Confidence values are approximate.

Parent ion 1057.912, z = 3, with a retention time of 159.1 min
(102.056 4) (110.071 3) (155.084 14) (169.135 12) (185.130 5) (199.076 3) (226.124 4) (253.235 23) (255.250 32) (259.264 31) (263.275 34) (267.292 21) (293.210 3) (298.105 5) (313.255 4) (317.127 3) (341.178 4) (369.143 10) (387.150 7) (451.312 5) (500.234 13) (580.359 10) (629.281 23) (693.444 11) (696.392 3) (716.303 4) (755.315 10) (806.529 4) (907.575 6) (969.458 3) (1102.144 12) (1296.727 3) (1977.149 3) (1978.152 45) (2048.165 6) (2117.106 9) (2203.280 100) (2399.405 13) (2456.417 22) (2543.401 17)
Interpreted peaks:
ion	m/z
imm(E)	102.056
imm(H)	110.071
AL internal	185.130
b3-H2O	298.105
b4-H2O	369.143
b4	387.150
y1	451.312
b5	500.234
y2	580.359
b6	629.281
y3	693.444
b7	716.303
b8-H2O	755.315
y4	806.529
y5	907.575
b10	969.458
y20++	1102.144
y17	1978.152
y20	2203.280
y22	2399.405
y23	2456.417
y24	2543.401
ID: (ac)-GESALESGPVPGAPGGGPVHAVTVVTLLEK(tmtpro) [0.90]
Chemical formula: C135[13C]7H232N34[15N]2O45 | Calculated monoisotopic mass: 3170.7148 Da | Matched intensity: 61% | Bond coverage: 12 of 29 | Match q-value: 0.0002

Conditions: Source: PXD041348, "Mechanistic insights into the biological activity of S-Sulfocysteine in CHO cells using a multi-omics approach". The sample was taken from Cricetulus griseus. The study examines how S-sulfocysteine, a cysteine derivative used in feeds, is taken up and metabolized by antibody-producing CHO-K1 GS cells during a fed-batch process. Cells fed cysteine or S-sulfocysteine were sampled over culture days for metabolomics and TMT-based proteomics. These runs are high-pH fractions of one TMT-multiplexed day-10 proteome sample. Digested with trypsin. Instrument of acquisition: timsTOF Pro.